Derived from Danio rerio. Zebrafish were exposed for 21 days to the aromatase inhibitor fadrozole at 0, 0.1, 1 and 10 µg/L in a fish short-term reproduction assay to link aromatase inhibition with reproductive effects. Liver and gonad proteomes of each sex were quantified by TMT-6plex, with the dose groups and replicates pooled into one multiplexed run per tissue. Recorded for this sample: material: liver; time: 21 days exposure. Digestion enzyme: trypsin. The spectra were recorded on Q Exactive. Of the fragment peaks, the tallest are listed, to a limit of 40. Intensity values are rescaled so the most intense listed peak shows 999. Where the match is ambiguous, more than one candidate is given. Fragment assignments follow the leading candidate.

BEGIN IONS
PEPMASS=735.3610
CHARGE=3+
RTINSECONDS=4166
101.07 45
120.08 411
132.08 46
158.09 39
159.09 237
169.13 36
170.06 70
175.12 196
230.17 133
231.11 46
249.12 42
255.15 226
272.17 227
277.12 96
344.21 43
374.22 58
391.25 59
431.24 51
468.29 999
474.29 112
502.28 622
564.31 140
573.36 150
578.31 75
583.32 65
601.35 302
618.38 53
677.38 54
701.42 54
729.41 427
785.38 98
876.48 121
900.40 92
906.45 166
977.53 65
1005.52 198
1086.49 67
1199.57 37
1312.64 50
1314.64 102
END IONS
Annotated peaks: 175.12 -> y1 +R, 272.17 -> y2 +P, 468.29 -> y4 +PV, 583.32 -> y5 +D, 785.38 -> y7 +SD, 900.40 -> y8 +D, 1086.49 -> y9 +W, 1199.57 -> y10 +L, 374.22 -> b2 +[TMT6plex]-SG, 502.28 -> b3 +Q, 601.35 -> b4 +V, 729.41 -> b5 +Q, 876.48 -> b6 +F, 1005.52 -> b7 +E, 158.09 -> y1-NH3, 255.15 -> y2-NH3, 474.29 -> a3, 573.36 -> a4, 701.42 -> a5, 977.53 -> a7, 249.12 -> internal FE-CO, 277.12 -> internal FE, 101.07 -> imm. Q, 120.08 -> imm. F, 159.09 -> imm. W, 230.17 -> whole tag
Possible identities: {"[TMT6plex]-SGQVQFELWDSDDPVPR": "99%"}
Formula: C95[13C]4H147N24[15N]O32 | Error: -6.2 ppm | Explained intensity: 84% | Source protein: Glyoxylate reductase/hydroxypyruvate reductase (grhprb, F1QYH7) | Residues: 49-65 | Observed mass: 2203.061 Da